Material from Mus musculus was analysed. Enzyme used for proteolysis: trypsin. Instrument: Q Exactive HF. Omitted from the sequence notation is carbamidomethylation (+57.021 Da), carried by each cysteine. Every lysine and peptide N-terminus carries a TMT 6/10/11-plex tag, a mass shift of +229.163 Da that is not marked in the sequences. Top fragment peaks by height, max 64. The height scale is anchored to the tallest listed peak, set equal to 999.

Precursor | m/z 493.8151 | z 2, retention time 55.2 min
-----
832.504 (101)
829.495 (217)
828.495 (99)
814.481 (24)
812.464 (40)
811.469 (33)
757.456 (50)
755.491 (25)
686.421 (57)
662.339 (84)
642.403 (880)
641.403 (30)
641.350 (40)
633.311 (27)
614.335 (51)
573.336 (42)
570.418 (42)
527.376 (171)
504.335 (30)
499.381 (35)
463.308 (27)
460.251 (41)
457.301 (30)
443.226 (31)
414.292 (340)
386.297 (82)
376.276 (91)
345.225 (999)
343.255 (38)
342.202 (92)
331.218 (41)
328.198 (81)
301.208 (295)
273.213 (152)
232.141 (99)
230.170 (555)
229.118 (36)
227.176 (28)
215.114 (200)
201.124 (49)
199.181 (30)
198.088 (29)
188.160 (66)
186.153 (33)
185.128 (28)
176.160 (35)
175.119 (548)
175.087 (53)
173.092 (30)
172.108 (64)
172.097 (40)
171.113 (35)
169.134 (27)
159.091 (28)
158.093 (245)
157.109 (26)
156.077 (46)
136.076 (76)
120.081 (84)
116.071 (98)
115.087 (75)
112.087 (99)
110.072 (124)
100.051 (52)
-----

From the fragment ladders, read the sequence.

At charge 2+, a precursor m/z of 493.8151 gives a neutral mass of 985.616 Da.

For the y series, read from the C-terminus and start from water plus a proton (19.018):
y1 175.119: +156.101 = R
y2 232.141: +57.022 = G
y3 345.225: +113.084 = L/I
y4 460.251: +115.026 = D
y5 573.336: +113.085 = L/I
y6 686.421: +113.085 = L/I
Step from the last y ion to MH+: 300.20 = A with the terminal +229.16

From a start of one proton (1.007), the b ions read from the N-terminal end:
b1 301.208: +300.201 = A with the terminal +229.16
b2 414.292: +113.084 = L/I
b3 527.376: +113.084 = L/I
b4 642.403: +115.027 = D
b5 755.491: +113.088 = L/I
What remains between the final b ion and the whole peptide (MH+, less water)? 213.12 = perhaps G + R, or N + V (order unknown)

Record: peptide ALLDIGR, matched; mass 985.612 Da, calculated. The mass differences alone cannot distinguish L from I.

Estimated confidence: 99%
Fragment ions: 112.087 [imm. R-NH3], 157.109 [y1-H2O], 158.093 [y1-NH3], 171.113 [int. IG], 175.119 [y1], 199.181 [int. LL-CO], 201.124 [int. LD-CO], 215.114 [y2-NH3], 227.176 [int. LL], 229.118 [int. LD], 230.170 [tag ion], 232.141 [y2], 273.213 [a1], 301.208 [b1], 328.198 [y3-NH3], 342.202 [int. LLD], 345.225 [y3], 386.297 [a2], 414.292 [b2], 443.226 [y4-NH3], 460.251 [y4], 499.381 [a3], 527.376 [b3], 573.336 [y5], 642.403 [b4], 686.421 [y6], 755.491 [b5]